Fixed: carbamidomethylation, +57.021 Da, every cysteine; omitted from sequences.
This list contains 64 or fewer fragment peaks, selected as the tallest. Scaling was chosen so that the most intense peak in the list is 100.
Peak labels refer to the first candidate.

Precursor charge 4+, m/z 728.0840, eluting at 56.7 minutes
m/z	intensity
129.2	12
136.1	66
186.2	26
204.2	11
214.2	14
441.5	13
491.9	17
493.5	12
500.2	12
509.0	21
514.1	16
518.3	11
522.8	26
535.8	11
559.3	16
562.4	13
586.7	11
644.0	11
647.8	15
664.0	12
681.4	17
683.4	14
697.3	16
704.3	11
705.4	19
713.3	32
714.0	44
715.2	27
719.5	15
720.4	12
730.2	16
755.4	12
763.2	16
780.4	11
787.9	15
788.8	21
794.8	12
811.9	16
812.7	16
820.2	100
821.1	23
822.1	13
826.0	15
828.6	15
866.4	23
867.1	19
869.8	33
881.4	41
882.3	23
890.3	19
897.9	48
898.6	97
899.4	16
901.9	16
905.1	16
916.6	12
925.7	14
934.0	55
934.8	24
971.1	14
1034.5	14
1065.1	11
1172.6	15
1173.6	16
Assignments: {"y1-H2O": 129.2, "immonium Y": 136.1, "y2-H2O": 186.2, "y2": 204.2, "b8++": 522.8, "y5": 562.4, "b10++": 586.7, "y11++": 647.8, "y12++": 713.3, "y13++": 763.2, "y14++": 820.2, "y15++": 869.8, "b7": 881.4, "b7 13C": 882.3, "y16++": 897.9, "y9": 1034.5, "b10": 1172.6}
Putative IDs: {"TPHDEWDYAGVNVMM(ox)LSEQKDKDGK": "85%", "TPHDEWDYAGVNVM(ox)MLSEQKDKDGK": "10%"}
Mods: oxidation on M15 | Molecular formula: C124H189N33O44S2 | Monoisotopic mass: 2908.3008 Da | Explained intensity: 36% | Bonds covered: 11 of 24 | Observed mass: 2908.307 Da | Residues the ladder does not order: T1-D7, M15-L16, S17-K20, D21-D23, G24-K25

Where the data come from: organism=Methylorubrum extorquens PA1. Sample conditions: strain: PA1; material: bacterial cells. Digestion protease: trypsin. These are HCD spectra acquired on Orbitrap Fusion. Fragments were measured at unit resolution, so match them within 0.5 m/z.